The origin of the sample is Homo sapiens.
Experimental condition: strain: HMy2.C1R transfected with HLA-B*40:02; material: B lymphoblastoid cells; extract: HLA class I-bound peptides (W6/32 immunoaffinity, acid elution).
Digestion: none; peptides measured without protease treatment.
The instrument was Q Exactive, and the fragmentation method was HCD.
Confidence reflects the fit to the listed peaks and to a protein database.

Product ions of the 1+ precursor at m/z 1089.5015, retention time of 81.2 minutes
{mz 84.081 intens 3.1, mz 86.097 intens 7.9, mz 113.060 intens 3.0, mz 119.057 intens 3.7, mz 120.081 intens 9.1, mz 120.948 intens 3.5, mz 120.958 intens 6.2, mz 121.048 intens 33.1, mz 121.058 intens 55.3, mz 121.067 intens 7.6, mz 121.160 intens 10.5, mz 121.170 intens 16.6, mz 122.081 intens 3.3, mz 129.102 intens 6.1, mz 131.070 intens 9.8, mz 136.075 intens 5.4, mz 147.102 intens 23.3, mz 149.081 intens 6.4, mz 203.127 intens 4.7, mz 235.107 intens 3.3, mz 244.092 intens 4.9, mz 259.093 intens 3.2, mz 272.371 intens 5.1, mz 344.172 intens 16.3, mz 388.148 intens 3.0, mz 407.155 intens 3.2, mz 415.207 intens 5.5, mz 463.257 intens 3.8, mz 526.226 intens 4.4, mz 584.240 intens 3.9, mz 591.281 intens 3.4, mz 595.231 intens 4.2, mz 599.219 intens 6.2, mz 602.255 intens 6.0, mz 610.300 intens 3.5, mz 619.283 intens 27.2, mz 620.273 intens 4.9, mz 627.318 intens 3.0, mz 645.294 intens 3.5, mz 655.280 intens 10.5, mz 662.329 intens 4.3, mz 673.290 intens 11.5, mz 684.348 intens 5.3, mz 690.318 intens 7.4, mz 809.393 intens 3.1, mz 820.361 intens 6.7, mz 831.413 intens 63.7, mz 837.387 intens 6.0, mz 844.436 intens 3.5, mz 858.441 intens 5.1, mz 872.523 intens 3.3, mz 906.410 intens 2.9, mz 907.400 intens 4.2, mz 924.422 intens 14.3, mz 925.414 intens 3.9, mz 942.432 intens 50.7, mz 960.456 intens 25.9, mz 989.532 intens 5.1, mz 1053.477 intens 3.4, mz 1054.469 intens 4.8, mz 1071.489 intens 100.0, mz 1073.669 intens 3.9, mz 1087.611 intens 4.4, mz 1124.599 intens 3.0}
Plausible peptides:
1. EEFGRFASF | 95%
Calculated monoisotopic mass: 1088.4927 Da; Precursor mass error: +1.4 ppm; Backbone bonds with an ion: 7 of 8; Taxon: Homo sapiens; Precursor neutral mass: 1088.494 Da; Residues whose order the peaks leave open: F6-A7
Assignments: 120.08 [imm(F)], 235.11 [y2-H2O], 259.09 [b2], 602.26 [b5-NH3], 610.30 [y5-NH3], 619.28 [b5], 627.32 [y5], 684.35 [y6], 809.39 [a7], 820.36 [b7-NH3], 831.41 [y7], 837.39 [b7], 906.41 [b8-H2O], 907.40 [b8-NH3], 924.42 [b8], 960.46 [y8], 1071.49 [parent-H2O]